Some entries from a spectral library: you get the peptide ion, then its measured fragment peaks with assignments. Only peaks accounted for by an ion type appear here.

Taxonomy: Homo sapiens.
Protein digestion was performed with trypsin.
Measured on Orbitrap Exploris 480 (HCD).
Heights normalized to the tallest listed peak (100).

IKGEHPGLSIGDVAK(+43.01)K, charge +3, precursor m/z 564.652
(110.071, 13) [imm(H)]  (127.086, 9) [internal PG-CO]
(129.102, 100) [y1-H2O]  (147.113, 12) [y1]
(155.081, 6) [internal PG]  (242.186, 5) [b2]
(318.213, 5) [y2]  (324.129, 17) [internal GEH]
(360.196, 10) [b7²⁺]  (389.249, 7) [y3]
(416.735, 7) [b8²⁺]  (451.246, 10) [b9-H2O²⁺]
(452.222, 11) [internal KGEH]  (460.254, 10) [b9²⁺]
(488.316, 8) [y4]  (508.282, 5) [b10-NH3²⁺]
(516.792, 4) [b10²⁺]  (526.957, 6) [y15³⁺]
(555.810, 8) [y11-NH3²⁺]  (558.976, 8) [p-NH3³⁺]
(602.818, 6) [b12²⁺]  (603.337, 9) [y5]
(643.338, 10) [y6-NH3]  (660.368, 33) [y6]
(717.371, 14) [y14-NH3²⁺]  (719.382, 6) [b7]
(725.885, 30) [y14²⁺]  (773.454, 7) [y7]
(781.421, 11) [y15-NH3²⁺]  (789.931, 16) [y15²⁺]
(860.479, 8) [y8]  (901.484, 6) [b9-H2O]
(919.496, 11) [b9]  (1110.615, 5) [y11-NH3]
(1127.647, 10) [y11]
Confidence: fairly confident, 90%